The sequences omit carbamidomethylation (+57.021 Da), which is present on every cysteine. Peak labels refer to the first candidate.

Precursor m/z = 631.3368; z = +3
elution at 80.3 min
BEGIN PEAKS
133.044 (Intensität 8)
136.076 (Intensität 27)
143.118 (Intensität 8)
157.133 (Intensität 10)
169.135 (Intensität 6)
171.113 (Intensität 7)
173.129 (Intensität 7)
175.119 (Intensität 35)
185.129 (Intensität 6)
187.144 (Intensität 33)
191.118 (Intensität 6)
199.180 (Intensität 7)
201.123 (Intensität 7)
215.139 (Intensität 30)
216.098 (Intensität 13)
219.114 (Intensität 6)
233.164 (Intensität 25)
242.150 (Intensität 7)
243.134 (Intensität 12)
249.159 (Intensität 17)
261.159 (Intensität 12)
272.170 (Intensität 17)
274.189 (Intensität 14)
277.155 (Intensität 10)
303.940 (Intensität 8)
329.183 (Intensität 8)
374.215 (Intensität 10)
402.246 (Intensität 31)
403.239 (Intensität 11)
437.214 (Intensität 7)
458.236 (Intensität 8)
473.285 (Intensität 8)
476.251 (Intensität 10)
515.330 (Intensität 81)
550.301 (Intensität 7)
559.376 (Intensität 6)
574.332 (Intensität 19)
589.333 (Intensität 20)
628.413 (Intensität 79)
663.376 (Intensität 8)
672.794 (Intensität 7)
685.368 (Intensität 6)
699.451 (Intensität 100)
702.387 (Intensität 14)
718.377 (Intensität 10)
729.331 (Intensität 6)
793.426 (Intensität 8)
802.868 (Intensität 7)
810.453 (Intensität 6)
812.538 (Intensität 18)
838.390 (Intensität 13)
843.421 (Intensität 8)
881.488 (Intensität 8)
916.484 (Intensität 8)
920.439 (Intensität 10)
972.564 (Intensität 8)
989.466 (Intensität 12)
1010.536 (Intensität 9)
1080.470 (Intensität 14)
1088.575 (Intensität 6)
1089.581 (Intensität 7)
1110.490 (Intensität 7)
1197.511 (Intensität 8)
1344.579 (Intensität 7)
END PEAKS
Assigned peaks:
y1 +R	175.119
y2 +V	274.189
y3 +Q	402.246
y4 +L	515.330
y5 +L	628.413
y6 +A	699.451
y7 +L	812.538
y8 +C	972.564
b2 +FL	261.159
b4 +SQ	476.251
b5 +I	589.333
b6 +E	718.377
b8 +SD	920.439
b9 +C	1080.470
b4-H2O	458.236
a2	233.164
int LA-CO	157.133
int LS-CO	173.129
int LA	185.129
int LS	201.123
int IE-CO	215.139
int SQ	216.098
int QI	242.150
int IE	243.134
int LSQ	329.183
C(cam) immonium	133.044
Best match: FLSQIESDCLALLQVR
Confidence: 99%
PTMs: only the fixed ones; Error: +0.7 ppm; Matched intensity: 61%; Bond coverage: 12 of 15; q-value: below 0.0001; Protein: Hexokinase-2 (Hk2, O08528); Position in protein: 786-801; Species: Mus musculus; Observed mass: 1890.989 Da

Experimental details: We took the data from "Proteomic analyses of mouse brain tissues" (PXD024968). Species: Mus musculus. The peptides result from digestion with trypsin. Spectra from Q Exactive HF, fragmentation method HCD.